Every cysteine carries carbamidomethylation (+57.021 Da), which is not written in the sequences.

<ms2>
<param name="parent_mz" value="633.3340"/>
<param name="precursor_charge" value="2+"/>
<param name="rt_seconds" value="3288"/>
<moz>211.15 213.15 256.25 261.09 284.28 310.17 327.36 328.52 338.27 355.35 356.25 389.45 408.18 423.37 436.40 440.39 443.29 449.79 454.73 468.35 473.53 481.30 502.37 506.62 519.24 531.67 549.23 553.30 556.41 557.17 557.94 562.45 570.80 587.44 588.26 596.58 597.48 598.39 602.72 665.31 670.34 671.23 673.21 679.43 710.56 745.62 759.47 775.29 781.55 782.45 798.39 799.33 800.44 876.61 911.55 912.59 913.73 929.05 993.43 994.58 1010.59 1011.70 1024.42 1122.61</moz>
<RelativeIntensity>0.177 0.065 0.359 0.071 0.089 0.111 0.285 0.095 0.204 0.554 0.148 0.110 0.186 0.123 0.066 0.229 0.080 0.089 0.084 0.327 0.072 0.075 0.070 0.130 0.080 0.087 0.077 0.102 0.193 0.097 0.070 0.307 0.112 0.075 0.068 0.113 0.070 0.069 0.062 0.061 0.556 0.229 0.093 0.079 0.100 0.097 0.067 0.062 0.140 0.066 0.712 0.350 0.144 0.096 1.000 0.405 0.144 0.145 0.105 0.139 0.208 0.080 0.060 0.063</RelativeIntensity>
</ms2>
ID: AALVIQNW(+31.99)YR (0.90)
Theoretical neutral mass: 1264.6564 Da
Precursor mass error: -2.3 ppm
Explained intensity: 60%
Cleavages seen: 7 of 9
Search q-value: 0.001
From protein: Serine/threonine-protein phosphatase with EF-hands (PPEF1, A0A8D1HS82)
Residues: 20-29
Organism: Sus scrofa
Peak identities:
338.27	y2
556.41	y3
670.34	y4
798.39	y5
911.55	y6
1010.59	y7
562.45	y8++
256.25	b3
355.35	b4
468.35	b5
596.58	b6
710.56	b7
327.36	a4
440.39	a5
356.25	b4 isotope
671.23	y4 isotope
799.33	y5 isotope
912.59	y6 isotope
1011.70	y7 isotope

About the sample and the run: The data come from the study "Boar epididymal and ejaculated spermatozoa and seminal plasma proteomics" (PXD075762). Sample: Sus scrofa domesticus. Recorded for this sample: strain: Pietrain; material: epididymal spermatozoa; health: mature fertile; fraction: gel band 19; extract: SDS extraction, SDS-PAGE in-gel tryptic digest. The proteins underwent trypsin digestion. Instrument: LTQ Orbitrap Velos, CID. Low-resolution MS/MS; allow 0.5 m/z on fragment masses.